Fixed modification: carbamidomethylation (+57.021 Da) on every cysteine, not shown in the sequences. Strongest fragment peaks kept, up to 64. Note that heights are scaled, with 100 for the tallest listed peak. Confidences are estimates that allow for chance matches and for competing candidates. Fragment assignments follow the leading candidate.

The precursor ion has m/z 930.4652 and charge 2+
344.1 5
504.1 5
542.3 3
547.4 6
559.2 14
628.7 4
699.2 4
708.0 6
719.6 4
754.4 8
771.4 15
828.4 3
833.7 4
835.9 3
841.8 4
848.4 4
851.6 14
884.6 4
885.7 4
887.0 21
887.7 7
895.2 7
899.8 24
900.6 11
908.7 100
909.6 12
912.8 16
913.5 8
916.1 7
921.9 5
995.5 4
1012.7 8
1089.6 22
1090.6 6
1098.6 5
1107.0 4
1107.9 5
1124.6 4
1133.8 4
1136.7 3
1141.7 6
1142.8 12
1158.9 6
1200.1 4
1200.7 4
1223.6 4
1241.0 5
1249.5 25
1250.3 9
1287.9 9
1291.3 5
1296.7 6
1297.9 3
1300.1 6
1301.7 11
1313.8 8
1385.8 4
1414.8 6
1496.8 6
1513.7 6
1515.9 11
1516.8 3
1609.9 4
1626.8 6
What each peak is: y5 547.4 | y7 719.6 | y8 848.4 | y10 1089.6 | y12 1301.7 | y15^2 851.6 | b4 559.2 | b6 771.4 | b7 884.6 | b8 1012.7 | b9 1141.7 | b11 1313.8 | b13 1513.7 | b14 1626.8 | b4-NH3 542.3 | b6-NH3 754.4 | b8-NH3 995.5 | b9-NH3 1124.6 | b11-NH3 1296.7 | b13-NH3 1496.8 | b14-NH3 1609.9 | y10 M+1 1090.6 | b11-NH3 M+1 1297.9
Peptide: [Carbamyl]-DRMLPDLQEGDTVLSK [0.85]; else none of these [0.15]
PTMs: carbamylation on the N-terminus | Theoretical neutral mass: 1858.9095 Da | Intensity explained: 31% | Bond coverage: 9 of 15 | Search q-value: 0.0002 | Residues the ladder does not order: R2-L4, P5-D6, G10-D11, T12-V13, S15-K16

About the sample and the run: The specimen is from Bacillus subtilis subsp. subtilis str. 168. Sample conditions: strain: 168 trp+; material: cells; extract: Lys-C digest; method: LTQ Orbitrap Elite, CID. The peptide ions were fragmented by CID. Low-resolution MS/MS; allow 0.5 m/z on fragment masses.